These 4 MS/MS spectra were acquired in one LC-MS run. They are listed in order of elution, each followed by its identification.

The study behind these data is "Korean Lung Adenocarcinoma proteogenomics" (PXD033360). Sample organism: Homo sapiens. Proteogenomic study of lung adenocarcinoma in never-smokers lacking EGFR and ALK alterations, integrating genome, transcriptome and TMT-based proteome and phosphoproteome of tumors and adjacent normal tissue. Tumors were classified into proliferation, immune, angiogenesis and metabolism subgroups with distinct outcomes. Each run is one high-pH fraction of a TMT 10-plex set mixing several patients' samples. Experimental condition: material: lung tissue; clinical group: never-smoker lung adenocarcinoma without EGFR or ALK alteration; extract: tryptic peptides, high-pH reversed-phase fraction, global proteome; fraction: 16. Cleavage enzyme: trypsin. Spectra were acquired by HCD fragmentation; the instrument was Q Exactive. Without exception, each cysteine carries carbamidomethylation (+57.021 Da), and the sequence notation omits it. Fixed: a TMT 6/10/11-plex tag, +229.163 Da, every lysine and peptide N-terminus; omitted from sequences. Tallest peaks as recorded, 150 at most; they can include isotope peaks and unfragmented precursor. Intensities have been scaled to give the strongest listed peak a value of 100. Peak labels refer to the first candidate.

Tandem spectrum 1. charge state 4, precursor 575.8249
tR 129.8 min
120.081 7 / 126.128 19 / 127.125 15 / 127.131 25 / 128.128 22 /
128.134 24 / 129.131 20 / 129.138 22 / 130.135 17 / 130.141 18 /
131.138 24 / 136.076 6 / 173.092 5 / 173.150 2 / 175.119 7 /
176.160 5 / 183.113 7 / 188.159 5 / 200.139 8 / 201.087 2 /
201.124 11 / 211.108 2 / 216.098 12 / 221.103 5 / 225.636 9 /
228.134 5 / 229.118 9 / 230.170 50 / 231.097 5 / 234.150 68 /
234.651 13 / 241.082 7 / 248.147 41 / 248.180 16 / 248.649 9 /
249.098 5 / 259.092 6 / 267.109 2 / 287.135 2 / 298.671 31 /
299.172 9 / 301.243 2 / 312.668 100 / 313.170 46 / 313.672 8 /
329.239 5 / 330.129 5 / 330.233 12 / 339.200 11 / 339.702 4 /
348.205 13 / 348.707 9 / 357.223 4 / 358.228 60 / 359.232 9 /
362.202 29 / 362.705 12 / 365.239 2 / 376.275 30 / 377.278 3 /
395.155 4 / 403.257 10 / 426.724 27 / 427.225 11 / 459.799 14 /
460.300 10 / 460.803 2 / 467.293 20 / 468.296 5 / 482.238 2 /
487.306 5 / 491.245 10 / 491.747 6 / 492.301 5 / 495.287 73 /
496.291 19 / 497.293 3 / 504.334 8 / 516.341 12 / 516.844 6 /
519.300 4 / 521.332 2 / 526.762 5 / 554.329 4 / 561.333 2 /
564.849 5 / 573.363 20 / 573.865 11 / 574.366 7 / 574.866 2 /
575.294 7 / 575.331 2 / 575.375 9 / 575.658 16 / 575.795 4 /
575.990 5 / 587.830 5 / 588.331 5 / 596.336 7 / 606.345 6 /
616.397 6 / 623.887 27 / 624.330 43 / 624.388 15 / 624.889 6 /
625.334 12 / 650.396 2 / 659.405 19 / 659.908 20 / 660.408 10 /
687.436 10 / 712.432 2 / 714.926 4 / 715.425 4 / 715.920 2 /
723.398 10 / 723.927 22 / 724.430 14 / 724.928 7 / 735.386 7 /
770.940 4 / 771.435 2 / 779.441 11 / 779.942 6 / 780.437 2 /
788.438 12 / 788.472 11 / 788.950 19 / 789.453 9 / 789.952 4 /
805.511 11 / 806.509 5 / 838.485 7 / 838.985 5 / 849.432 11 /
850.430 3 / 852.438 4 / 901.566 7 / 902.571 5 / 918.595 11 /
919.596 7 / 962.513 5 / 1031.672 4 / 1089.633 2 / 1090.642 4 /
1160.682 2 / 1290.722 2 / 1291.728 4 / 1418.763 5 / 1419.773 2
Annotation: y1 +K (376.275), y5 (805.511), y5 2+ (403.257), y6 +L (918.595), y6 2+ (459.799), y7 +I (1031.672), y7 2+ (516.341), y8 2+ +N (573.363), y9 2+ +T (623.887), y10 2+ +A (659.405), y11 2+ +E (723.927), b1 +Q (358.228), b2 +H (495.287), b2 2+ (248.147), b3 +E (624.330), b3 2+ (312.668), b4 +V (723.398), b4 2+ (362.202), b5 +E (852.438), b5 2+ (426.724), b6 2+ +E (491.245), b7 2+ +A (526.762), y3-NH3 (616.397), y4-NH3 (687.436), y6-NH3 (901.566), y8-NH3 2+ (564.849), y10-H2O 2+ (650.396), y11-H2O 2+ (714.926), y12-H2O 2+ (779.441), y15-NH3 2+ (962.513), b6-H2O 2+ (482.238), a1 (330.233), a2 (467.293), a3 (596.336), AT internal (173.092), NI-CO internal (200.139), EA internal (201.087), EV-CO internal (201.124), EV-H2O internal (211.108), TN internal (216.098), NI internal (228.134), EV internal (229.118), EE-CO internal (231.097), EE-H2O internal (241.082), HE-H2O internal (249.098), EE internal (259.092), HE internal (267.109), ATN internal (287.135), EEA internal (330.129), whole tag (230.170), reporter ion (126.128), reporter ion (127.125), reporter ion (127.131), reporter ion (128.128), reporter ion (128.134), reporter ion (129.131), reporter ion (129.138), reporter ion (130.135), reporter ion (130.141), reporter ion (131.138), b2 2+ M+1 (248.649), b3 2+ M+1 (313.170), b3 2+ M+2 (313.672), b1 M+1 (359.232), b4 2+ M+1 (362.705), y1 M+1 (377.278), b5 2+ M+1 (427.225), y6 2+ M+1 (460.300), y6 2+ M+2 (460.803), a2 M+1 (468.296), b6 2+ M+1 (491.747), b2 M+1 (496.291), b2 M+2 (497.293), y7 2+ M+1 (516.844), y8 2+ M+1 (573.865), y8 2+ M+2 (574.366), y8 2+ M+3 (574.866), y9 2+ M+1 (624.388), y9 2+ M+2 (624.889), b3 M+1 (625.334), y10 2+ M+1 (659.908), y10 2+ M+2 (660.408), y11-H2O 2+ M+1 (715.425), y11 2+ M+1 (724.430), y11 2+ M+2 (724.928), y12-H2O 2+ M+1 (779.942), y12-H2O 2+ M+2 (780.437), y5 M+1 (806.509), y6-NH3 M+1 (902.571), y6 M+1 (919.596)
Best match: QHEVEEATNILTATRK picked at isotope +2
Match confidence: very high

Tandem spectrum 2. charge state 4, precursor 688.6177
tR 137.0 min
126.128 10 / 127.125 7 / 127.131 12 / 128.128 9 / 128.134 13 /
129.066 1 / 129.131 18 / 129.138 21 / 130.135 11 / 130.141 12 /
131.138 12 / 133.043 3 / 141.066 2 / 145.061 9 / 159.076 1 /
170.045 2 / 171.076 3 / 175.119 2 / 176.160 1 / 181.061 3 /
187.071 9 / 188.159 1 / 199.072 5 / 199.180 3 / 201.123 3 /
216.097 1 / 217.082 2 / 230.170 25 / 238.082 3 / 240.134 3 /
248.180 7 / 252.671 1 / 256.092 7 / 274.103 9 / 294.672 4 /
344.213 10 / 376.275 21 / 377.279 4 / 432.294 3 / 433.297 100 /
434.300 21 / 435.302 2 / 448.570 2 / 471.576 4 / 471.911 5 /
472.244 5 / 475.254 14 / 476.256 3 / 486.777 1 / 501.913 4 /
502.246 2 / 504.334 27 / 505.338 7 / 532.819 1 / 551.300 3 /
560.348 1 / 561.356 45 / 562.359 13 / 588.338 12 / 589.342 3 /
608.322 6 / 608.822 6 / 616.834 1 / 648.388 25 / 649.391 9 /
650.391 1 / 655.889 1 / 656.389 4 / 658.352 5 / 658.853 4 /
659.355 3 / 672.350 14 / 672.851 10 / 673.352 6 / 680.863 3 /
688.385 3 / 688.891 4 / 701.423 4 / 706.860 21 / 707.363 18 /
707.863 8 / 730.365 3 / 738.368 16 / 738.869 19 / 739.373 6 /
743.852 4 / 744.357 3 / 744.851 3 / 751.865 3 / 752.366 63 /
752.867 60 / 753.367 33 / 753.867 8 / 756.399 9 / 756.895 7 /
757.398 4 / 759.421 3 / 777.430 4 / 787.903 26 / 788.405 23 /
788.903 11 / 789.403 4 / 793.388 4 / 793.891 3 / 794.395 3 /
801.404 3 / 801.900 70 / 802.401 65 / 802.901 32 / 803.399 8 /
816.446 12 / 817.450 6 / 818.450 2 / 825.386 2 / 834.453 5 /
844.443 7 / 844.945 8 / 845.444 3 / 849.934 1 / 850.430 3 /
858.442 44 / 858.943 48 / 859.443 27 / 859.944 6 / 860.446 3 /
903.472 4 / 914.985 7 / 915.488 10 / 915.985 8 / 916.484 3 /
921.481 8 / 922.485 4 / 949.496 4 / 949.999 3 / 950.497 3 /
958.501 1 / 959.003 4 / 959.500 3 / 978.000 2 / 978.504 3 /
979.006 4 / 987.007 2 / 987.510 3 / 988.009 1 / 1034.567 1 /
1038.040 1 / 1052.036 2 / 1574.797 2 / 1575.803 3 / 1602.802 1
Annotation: y1 +K (376.275), y2 +G (433.297), y3 +A (504.334), y3 2+ (252.671), y4 +G (561.356), y5 +S (648.388), y6 +E (777.430), y7 +G (834.453), y8 +S (921.481), y9 +I (1034.567), b1 +N (344.213), b2 +M (475.254), b3 +I (588.338), b4 +I (701.423), b5 +D (816.446), b6 2+ +R (486.777), b7 2+ +E (551.300), b8 2+ +N (608.322), b9 2+ +Q (672.350), b10 2+ +C (752.366), b11 +V (1602.802), b11 2+ (801.900), b12 2+ +I (858.442), b13 2+ +I (914.985), b14 2+ +S (958.501), b15 2+ +G (987.007), y6-H2O (759.421), y8-H2O (903.472), b10-NH3 2+ (743.852), b11-NH3 2+ (793.388), b12-NH3 2+ (849.934), b14-H2O 2+ (949.496), b15-H2O 2+ (978.000), b15-NH3 2+ (978.504), a3 (560.348), a11 (1574.797), GA internal (129.066), SG internal (145.061), GE-CO internal (159.076), GE internal (187.071), ES-H2O internal (199.072), IS internal (201.123), SGA internal (216.097), ES internal (217.082), SGE-H2O internal (256.092), SGE internal (274.103), immonium C(cam) (133.043), whole tag (230.170), reporter ion (126.128), reporter ion (127.125), reporter ion (127.131), reporter ion (128.128), reporter ion (128.134), reporter ion (129.131), reporter ion (129.138), reporter ion (130.135), reporter ion (130.141), reporter ion (131.138), y1 M+1 (377.279), y2 M+1 (434.300), y2 M+2 (435.302), b2 M+1 (476.256), y3 M+1 (505.338), y4 M+1 (562.359), b3 M+1 (589.342), b8 2+ M+1 (608.822), y5 M+1 (649.391), y5 M+2 (650.391), b9 2+ M+1 (672.851), b9 2+ M+2 (673.352), b10-NH3 2+ M+1 (744.357), b10-NH3 2+ M+2 (744.851), b10 2+ M+1 (752.867), b10 2+ M+2 (753.367), b10 2+ M+3 (753.867), b11-NH3 2+ M+1 (793.891), b11-NH3 2+ M+2 (794.395), b11 2+ M+1 (802.401), b11 2+ M+2 (802.901), b11 2+ M+3 (803.399), b5 M+1 (817.450), b5 M+2 (818.450), b12-NH3 2+ M+1 (850.430), b12 2+ M+1 (858.943), b12 2+ M+2 (859.443), b12 2+ M+3 (859.944), b13 2+ M+1 (915.488), b13 2+ M+2 (915.985), b13 2+ M+3 (916.484), y8 M+1 (922.485), b14-H2O 2+ M+1 (949.999), b14-H2O 2+ M+2 (950.497), b14 2+ M+1 (959.003), b14 2+ M+2 (959.500), b15-NH3 2+ M+1 (979.006), b15 2+ M+1 (987.510), b15 2+ M+2 (988.009), a11 M+1 (1575.803)
Best match: NMIIDRENQCVIISGESGAGK picked at isotope +2
Match confidence: very high

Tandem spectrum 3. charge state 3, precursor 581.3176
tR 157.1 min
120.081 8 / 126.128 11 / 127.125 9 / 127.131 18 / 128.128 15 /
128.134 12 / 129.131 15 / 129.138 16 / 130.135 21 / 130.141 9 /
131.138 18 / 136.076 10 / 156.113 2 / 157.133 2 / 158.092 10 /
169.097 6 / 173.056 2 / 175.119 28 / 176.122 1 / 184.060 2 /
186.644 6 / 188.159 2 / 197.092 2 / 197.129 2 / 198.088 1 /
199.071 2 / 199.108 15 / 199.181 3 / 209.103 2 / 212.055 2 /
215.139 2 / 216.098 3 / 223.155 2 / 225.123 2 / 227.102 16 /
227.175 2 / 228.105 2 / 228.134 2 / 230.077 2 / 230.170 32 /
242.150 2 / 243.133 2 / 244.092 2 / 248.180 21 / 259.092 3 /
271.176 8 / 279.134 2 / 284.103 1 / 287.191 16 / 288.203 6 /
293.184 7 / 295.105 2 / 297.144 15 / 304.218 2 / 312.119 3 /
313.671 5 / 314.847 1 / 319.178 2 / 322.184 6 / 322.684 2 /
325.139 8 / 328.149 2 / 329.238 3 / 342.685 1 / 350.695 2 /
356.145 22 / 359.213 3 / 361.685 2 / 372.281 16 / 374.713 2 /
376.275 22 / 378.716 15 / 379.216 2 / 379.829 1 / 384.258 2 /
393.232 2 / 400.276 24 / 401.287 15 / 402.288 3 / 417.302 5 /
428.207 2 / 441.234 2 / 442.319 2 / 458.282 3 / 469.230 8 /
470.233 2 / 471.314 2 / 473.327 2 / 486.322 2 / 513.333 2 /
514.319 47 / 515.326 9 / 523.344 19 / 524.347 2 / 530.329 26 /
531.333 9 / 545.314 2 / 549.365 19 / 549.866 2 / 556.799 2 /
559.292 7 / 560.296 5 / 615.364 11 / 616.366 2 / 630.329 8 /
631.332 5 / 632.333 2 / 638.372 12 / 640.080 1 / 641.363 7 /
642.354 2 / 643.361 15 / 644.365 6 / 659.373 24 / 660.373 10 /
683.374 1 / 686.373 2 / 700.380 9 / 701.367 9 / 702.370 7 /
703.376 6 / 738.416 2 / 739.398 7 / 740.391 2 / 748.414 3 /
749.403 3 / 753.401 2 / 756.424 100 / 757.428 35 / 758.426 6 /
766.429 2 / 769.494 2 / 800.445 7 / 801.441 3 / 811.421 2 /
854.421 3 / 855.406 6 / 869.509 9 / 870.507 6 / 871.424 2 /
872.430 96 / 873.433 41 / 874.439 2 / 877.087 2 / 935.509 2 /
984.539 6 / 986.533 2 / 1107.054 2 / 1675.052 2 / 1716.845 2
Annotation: y1 +R (175.119), y2 +L (288.203), y3 +L (401.287), y4 +E (530.329), y5 +E (659.373), y6 +P (756.424), y6 2+ (378.716), y7 +L (869.509), y8 +D (984.539), b1 +G (287.191), b2 +I (400.276), b3 +N (514.319), b4 +E (643.361), b5 +G (700.380), b7 +GD (872.430), y1-NH3 (158.092), y2-NH3 (271.176), y3-NH3 (384.258), y5-H2O (641.363), y6-H2O (738.416), b6-H2O (739.398), b7-H2O (854.421), b7-NH3 (855.406), a2 (372.281), a3 (486.322), a4 (615.364), GD internal (173.056), PE-CO internal (199.108), LL-CO internal (199.181), EL-CO internal (215.139), NE-CO internal (216.098), EL-H2O internal (225.123), PE internal (227.102), LL internal (227.175), IN internal (228.134), GGD internal (230.077), EL internal (243.133), NE internal (244.092), EE internal (259.092), PEE internal (356.145), LPEE internal (469.230), whole tag (230.170), reporter ion (126.128), reporter ion (127.125), reporter ion (127.131), reporter ion (128.128), reporter ion (128.134), reporter ion (129.131), reporter ion (129.138), reporter ion (130.135), reporter ion (130.141), reporter ion (131.138), y1 M+1 (176.122), PE internal M+1 (228.105), y6 2+ M+1 (379.216), y3 M+1 (402.288), LPEE internal M+1 (470.233), b3 M+1 (515.326), y4 M+1 (531.333), a4 M+1 (616.366), b4 M+1 (644.365), y5 M+1 (660.373), y6 M+1 (757.428), y6 M+2 (758.426), y7 M+1 (870.507), b7 M+1 (873.433), b7 M+2 (874.439)
Best match: GINEGGDLPEELLR picked at isotope +1
Match confidence: very high

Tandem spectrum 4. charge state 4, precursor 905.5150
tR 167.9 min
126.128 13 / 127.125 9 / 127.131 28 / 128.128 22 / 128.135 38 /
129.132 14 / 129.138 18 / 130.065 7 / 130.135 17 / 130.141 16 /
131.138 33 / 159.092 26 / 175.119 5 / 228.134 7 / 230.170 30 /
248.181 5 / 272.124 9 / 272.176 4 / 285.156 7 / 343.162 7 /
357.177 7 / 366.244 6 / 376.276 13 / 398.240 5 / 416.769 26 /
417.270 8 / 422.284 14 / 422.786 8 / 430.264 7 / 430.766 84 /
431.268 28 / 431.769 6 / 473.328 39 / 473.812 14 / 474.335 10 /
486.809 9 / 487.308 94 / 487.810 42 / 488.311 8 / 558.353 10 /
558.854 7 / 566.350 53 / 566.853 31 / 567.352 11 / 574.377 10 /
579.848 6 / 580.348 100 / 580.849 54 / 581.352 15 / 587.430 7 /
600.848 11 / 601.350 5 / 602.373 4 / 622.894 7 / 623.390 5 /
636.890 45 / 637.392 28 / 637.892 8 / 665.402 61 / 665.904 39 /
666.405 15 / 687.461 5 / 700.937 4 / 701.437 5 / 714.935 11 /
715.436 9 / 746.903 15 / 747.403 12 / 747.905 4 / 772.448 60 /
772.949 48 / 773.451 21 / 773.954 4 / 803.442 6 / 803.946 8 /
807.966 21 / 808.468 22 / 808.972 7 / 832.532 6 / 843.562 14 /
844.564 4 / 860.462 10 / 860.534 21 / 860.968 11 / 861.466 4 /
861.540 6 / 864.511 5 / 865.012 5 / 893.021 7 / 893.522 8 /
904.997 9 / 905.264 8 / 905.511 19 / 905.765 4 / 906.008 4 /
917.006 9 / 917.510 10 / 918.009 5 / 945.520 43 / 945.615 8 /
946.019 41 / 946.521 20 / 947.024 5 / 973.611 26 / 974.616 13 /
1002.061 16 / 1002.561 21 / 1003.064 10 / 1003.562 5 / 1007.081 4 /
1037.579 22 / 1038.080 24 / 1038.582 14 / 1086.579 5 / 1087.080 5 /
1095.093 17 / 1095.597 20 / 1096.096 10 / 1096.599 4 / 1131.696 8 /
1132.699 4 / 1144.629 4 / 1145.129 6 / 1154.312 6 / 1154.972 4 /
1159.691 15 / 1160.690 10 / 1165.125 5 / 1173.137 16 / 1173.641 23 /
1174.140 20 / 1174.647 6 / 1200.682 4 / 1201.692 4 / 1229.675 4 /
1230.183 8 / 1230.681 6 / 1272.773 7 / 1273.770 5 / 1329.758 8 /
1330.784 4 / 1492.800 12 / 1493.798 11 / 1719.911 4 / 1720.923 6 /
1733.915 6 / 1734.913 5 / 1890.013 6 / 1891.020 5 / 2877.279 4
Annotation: y1 +K (376.276), y2 +P (473.328), y3 +T (574.377), y4 +L (687.461), y5 +R (843.562), y5 2+ (422.284), y8 +QND (1200.682), y8 2+ (600.848), y10 +YE (1492.800), y10 2+ (746.903), y11 2+ +I (803.442), y12 +N (1719.911), y12 2+ (860.462), y13 2+ +L (917.006), y14 +G (1890.013), y14 2+ (945.520), y15 2+ +L (1002.061), y16 2+ +A (1037.579), y17 2+ +D (1095.093), y18 2+ +V (1144.629), y19 2+ +G (1173.137), y20 2+ +L (1229.675), b1 +K (587.430), b3 2+ +GS (366.244), b4 +E (860.534), b4 2+ (430.766), b5 +L (973.611), b5 2+ (487.308), b6 +W (1159.691), b6 2+ (580.348), b7 +L (1272.773), b7 2+ (636.890), b8 2+ +G (665.402), b9 2+ +V (714.935), b10 2+ +D (772.448), b11 2+ +A (807.966), b12 2+ +L (864.511), b13 2+ +G (893.021), y17-NH3 2+ (1086.579), a4 (832.532), a5 (945.615), a6 (1131.696), LN internal (228.134), GVD internal (272.124), GLN internal (285.156), GVDA internal (343.162), DALG internal (357.177), LGLN internal (398.240), immonium W (159.092), whole tag (230.170), reporter ion (126.128), reporter ion (127.125), reporter ion (127.131), reporter ion (128.128), reporter ion (128.135), reporter ion (129.132), reporter ion (129.138), reporter ion (130.135), reporter ion (130.141), reporter ion (131.138), y5 2+ M+1 (422.786), b4 2+ M+1 (431.268), b4 2+ M+2 (431.769), y2 M+1 (474.335), b5 2+ M+1 (487.810), b5 2+ M+2 (488.311), b6 2+ M+1 (580.849), b6 2+ M+2 (581.352), y8 2+ M+1 (601.350), b7 2+ M+1 (637.392), b7 2+ M+2 (637.892), b8 2+ M+1 (665.904), b8 2+ M+2 (666.405), b9 2+ M+1 (715.436), y10 2+ M+1 (747.403), y10 2+ M+2 (747.905), b10 2+ M+1 (772.949), b10 2+ M+2 (773.451), b10 2+ M+3 (773.954), y11 2+ M+1 (803.946), b11 2+ M+1 (808.468), b11 2+ M+2 (808.972), y5 M+1 (844.564), y12 2+ M+1 (860.968), y12 2+ M+2 (861.466), b4 M+1 (861.540), b12 2+ M+1 (865.012), b13 2+ M+1 (893.522), y13 2+ M+1 (917.510), y13 2+ M+2 (918.009), y14 2+ M+1 (946.019), y14 2+ M+2 (946.521), y14 2+ M+3 (947.024), b5 M+1 (974.616), y15 2+ M+1 (1002.561), y15 2+ M+2 (1003.064), y15 2+ M+3 (1003.562), y16 2+ M+1 (1038.080), y16 2+ M+2 (1038.582), y17-NH3 2+ M+1 (1087.080), y17 2+ M+1 (1095.597), y17 2+ M+2 (1096.096), y17 2+ M+3 (1096.599), a6 M+1 (1132.699), y18 2+ M+1 (1145.129), b6 M+1 (1160.690), y19 2+ M+1 (1173.641), y19 2+ M+2 (1174.140), y19 2+ M+3 (1174.647), y8 M+1 (1201.692), y20 2+ M+1 (1230.183), y20 2+ M+2 (1230.681), b7 M+1 (1273.770), y10 M+1 (1493.798), y12 M+1 (1720.923), y14 M+1 (1891.020)
Best match: KGSELWLGVDALGLNIYEQNDRLTPK picked at isotope +2
Match confidence: very high